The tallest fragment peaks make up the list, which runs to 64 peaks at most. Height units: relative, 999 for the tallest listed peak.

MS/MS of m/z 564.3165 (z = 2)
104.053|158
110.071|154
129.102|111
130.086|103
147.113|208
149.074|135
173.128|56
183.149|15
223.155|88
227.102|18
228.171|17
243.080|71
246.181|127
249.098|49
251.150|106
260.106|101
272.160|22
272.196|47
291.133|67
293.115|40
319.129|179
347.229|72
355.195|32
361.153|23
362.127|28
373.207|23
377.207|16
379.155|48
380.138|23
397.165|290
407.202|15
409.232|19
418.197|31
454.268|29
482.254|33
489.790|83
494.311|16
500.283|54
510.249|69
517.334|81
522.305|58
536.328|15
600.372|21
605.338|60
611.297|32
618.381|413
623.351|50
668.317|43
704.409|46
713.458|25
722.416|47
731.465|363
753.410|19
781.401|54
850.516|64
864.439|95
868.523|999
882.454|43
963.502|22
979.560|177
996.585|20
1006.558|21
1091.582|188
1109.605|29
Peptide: MQHITGLTVK (confidence 99%)
Mods: none | Formula: C49H86N14O14S | Monoisotopic mass: 1126.6169 Da | Precursor mass error: +1.4 ppm | Backbone bonds with an ion: 9 of 9 | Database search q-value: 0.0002 | Neutral mass: 1126.618 Da | Residues whose order the peaks leave open: none
Peak annotations: {"147.113": "y1 +K", "246.181": "y2 +V", "347.229": "y3 +T", "517.334": "y5 +GL", "618.381": "y6 +T", "731.465": "y7 +I", "868.523": "y8 +H", "996.585": "y9 +Q", "260.106": "b2 +MQ", "397.165": "b3 +H", "510.249": "b4 +I", "611.297": "b5 +T", "668.317": "b6 +G", "781.401": "b7 +L", "882.454": "b8 +T", "129.102": "y1-H2O", "130.086": "y1-NH3", "228.171": "y2-H2O", "600.372": "y6-H2O", "713.458": "y7-H2O", "850.516": "y8-H2O", "979.560": "y9-NH3", "489.790": "y9-H2O²⁺", "243.080": "b2-NH3", "379.155": "b3-H2O", "380.138": "b3-NH3", "864.439": "b8-H2O", "963.502": "b9-H2O", "482.254": "b9-H2O²⁺", "753.410": "a7", "223.155": "int. HI-CO", "251.150": "int. HI", "272.160": "int. ITG", "373.207": "int. TGLT", "104.053": "immonium M", "110.071": "immonium H"}

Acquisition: For digestion, trypsin was used. MS instrument: Orbitrap Fusion Lumos.